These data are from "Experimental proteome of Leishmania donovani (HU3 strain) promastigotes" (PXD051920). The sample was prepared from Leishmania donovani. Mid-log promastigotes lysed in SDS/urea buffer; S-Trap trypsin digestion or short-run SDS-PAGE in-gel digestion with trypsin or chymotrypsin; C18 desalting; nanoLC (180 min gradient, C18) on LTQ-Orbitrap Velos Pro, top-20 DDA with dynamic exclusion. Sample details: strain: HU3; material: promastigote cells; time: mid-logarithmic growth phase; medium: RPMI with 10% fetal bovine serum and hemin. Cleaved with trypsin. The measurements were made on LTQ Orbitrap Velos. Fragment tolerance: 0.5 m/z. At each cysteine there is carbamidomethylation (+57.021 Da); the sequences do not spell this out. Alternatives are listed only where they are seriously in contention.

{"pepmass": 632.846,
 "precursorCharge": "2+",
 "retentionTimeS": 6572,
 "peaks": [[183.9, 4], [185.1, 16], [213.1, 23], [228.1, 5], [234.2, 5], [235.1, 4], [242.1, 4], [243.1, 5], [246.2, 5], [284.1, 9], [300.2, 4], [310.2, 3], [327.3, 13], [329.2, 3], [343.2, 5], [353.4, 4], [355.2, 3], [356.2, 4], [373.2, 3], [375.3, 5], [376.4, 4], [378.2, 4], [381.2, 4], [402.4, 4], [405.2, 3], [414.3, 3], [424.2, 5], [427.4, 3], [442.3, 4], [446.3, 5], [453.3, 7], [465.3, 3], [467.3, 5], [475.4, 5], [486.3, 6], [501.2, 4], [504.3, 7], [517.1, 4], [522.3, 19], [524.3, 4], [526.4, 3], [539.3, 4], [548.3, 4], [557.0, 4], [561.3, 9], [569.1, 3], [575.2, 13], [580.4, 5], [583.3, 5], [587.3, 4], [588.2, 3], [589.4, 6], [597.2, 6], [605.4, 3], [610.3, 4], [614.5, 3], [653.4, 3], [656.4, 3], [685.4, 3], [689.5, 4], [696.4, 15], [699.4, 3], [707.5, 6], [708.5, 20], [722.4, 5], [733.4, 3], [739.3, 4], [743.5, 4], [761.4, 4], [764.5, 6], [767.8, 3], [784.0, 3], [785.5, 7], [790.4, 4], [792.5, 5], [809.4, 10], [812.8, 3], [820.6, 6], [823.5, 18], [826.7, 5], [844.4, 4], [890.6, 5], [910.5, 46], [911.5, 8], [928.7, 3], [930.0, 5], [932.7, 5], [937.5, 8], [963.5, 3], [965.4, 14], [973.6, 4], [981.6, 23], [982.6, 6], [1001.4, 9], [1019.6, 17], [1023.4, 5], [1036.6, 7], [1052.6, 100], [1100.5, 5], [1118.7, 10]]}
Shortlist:
* LVAASDSVFEVK (0.99)
Formula: C57H93N13O19; Calculated mass: 1263.6711 Da; Matched intensity: 50%; Protein match: Alanine--tRNA ligase (CGC20_16100, A0A3Q8ICG8); Protein positions: 546-557; Taxon: Leishmania donovani; Order not fixed by the main ion series: L1-V2, S7-V8
Marked peaks: y_10 1052.6 | y_8 910.5 | y_9 981.6 | b_2 213.1 | y_6 708.5 | y_4 522.3 | y_7 823.5 | b_10 1019.6 | a_2 185.1 | a_4 327.3 | b_11 1118.7 | b_3 284.1 | b_10-H2O 1001.4 | y_8 isotope 911.5 | y_9 isotope 982.6 | y_3 375.3 | b_9 890.6 | b_5-H2O 424.2 | y_2 246.2 | b_6-H2O 539.3 | b_5 442.3 | b_8 743.5 | a_5 414.3 | y_9-H2O 963.5